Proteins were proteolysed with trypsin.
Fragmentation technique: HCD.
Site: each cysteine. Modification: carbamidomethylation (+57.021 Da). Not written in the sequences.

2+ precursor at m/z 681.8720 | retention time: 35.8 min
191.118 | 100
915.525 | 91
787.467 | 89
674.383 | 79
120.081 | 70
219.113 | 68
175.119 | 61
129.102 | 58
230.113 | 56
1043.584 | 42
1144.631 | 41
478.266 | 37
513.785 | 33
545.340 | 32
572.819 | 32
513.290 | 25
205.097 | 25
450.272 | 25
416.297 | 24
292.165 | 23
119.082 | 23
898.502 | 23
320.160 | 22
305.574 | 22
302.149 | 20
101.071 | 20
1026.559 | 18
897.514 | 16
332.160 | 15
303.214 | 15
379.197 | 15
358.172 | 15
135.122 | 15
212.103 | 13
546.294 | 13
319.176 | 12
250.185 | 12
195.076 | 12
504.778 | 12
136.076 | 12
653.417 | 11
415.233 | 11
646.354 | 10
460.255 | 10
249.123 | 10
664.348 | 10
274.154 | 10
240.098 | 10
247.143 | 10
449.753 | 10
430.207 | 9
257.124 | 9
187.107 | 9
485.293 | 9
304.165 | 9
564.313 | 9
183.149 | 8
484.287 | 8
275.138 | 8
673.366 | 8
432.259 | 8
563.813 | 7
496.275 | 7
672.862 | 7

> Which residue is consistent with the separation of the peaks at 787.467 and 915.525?
The observed gap, 128.058, agrees with the residue mass of glutamine (Q), 128.059.

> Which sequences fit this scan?
AFTQQIEELKR
Confidence in the match: 0.99

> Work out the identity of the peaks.
175.12 y1; 303.21 y2; 416.30 y3; 545.34 y4; 674.38 y5; 787.47 y6; 915.53 y7; 1043.58 y8; 1144.63 y9; 572.82 y9(2+); 646.35 y10(2+); 219.11 b2; 320.16 b3; 897.51 y7-18; 898.50 y7-17; 449.75 y7-17(2+); 1026.56 y8-17; 513.29 y8-18(2+); 513.79 y8-17(2+); 563.81 y9-18(2+); 302.15 b3-18; 430.21 b4-18; 191.12 a2; 292.17 a3; 672.86 precursor-18(2+); 212.10 internal TQ-18; 230.11 internal TQ; 249.12 internal FT; 257.12 internal QQ; 358.17 internal TQQ; 101.07 Q immonium; 120.08 F immonium; 564.31 y9-18(2+)+i; 673.37 precursor-18(2+)+i

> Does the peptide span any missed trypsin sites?
Yes; the enzyme missed 1, after K10.

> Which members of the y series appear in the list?
y1, y2, y3, y4, y5, y6, y7, y8, y9 and y10.

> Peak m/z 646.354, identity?
m/z 646.354 = y10(2+); the last 10 residues (FTQQIEELKR), charge 2+.